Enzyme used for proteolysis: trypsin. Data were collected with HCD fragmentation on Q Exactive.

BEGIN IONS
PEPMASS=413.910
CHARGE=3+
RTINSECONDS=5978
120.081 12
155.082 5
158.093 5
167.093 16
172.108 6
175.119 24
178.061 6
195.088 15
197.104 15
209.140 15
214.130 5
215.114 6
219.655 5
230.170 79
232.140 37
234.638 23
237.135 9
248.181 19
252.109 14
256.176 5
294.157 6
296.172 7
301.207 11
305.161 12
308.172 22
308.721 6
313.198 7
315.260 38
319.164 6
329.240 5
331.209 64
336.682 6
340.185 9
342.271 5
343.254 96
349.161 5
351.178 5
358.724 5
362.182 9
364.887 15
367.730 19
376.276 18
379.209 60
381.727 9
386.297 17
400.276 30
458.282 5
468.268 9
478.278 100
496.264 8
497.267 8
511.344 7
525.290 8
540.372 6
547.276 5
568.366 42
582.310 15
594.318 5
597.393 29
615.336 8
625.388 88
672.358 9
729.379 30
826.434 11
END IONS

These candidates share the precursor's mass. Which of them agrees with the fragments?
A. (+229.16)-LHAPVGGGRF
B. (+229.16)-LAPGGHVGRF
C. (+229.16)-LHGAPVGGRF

B fits best.

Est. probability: 0.99
Peak identities:
| m/z | ion |
|---|---|
| 120.081 | imm(F) |
| 155.082 | int. PG |
| 167.093 | int. GH-CO |
| 195.088 | int. GH |
| 209.140 | int. HV-CO |
| 214.130 | int. GR |
| 230.170 | tag ion |
| 237.135 | int. HV |
| 252.109 | int. GGH |
| 294.157 | int. GHV |
| 305.161 | y2-NH3 |
| 308.172 | y5++ |
| 313.198 | int. VGR |
| 315.260 | a1 |
| 336.682 | y6++ |
| 343.254 | b1 |
| 349.161 | int. PGGH |
| 351.178 | int. GGHV |
| 362.182 | y3-NH3 |
| 379.209 | y3 |
| 381.727 | b6++ |
| 386.297 | a2 |
| 478.278 | y4 |
| 511.344 | b3 |
| 540.372 | a4 |
| 568.366 | b4 |
| 597.393 | a5 |
| 615.336 | y5 |
| 625.388 | b5 |
| 672.358 | y6 |
| 729.379 | y7 |
| 826.434 | y8 |